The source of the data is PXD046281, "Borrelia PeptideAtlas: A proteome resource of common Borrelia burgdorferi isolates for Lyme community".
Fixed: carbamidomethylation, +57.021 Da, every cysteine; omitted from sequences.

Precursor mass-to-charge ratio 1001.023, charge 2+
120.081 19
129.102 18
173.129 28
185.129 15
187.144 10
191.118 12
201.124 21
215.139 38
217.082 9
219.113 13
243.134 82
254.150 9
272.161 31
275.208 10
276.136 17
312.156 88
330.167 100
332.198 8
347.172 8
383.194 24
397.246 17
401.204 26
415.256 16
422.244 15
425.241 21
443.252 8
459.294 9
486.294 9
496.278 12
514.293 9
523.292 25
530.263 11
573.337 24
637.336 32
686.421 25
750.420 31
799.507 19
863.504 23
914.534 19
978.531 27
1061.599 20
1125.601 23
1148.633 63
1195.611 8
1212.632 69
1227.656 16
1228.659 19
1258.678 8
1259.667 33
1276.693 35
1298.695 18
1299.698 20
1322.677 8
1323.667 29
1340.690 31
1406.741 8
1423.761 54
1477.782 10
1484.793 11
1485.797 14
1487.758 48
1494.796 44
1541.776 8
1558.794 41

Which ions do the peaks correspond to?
{"y2": 275.208, "y3": 422.244, "y4": 523.292, "y5": 637.336, "y6": 750.420, "y7": 863.504, "y8": 978.531, "y9": 1125.601, "y10": 1212.632, "y11": 1340.690, "y12": 1487.758, "y13": 1558.794, "b2": 243.134, "b3": 330.167, "b4": 443.252, "b5": 514.293, "y1-H2O": 129.102, "y4-CH4SO": 459.294, "y5-CH4SO": 573.337, "y6-CH4SO": 686.421, "y7-CH4SO": 799.507, "y8-CH4SO": 914.534, "y9-CH4SO": 1061.599, "y10-CH4SO": 1148.633, "y10-NH3": 1195.611, "y11-CH4SO": 1276.693, "y11-H2O": 1322.677, "y11-NH3": 1323.667, "y12-CH4SO": 1423.761, "y13-CH4SO": 1494.796, "y13-NH3": 1541.776, "b3-H2O": 312.156, "b4-H2O": 425.241, "b5-H2O": 496.278, "a2": 215.139, "a4": 415.256, "a5": 486.294, "int. SI-CO": 173.129, "int. IA": 185.129, "int. AF-CO": 191.118, "int. SI": 201.124, "int. ES": 217.082, "int. AF": 219.113, "int. SIA-H2O": 254.150, "int. SIA": 272.161, "int. FQ": 276.136, "int. IAF": 332.198, "int. AFQ": 347.172, "int. ESIA": 401.204, "immonium F": 120.081}

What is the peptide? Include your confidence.
* LESIAFQSFDILNTM[Oxidation]KK (99%)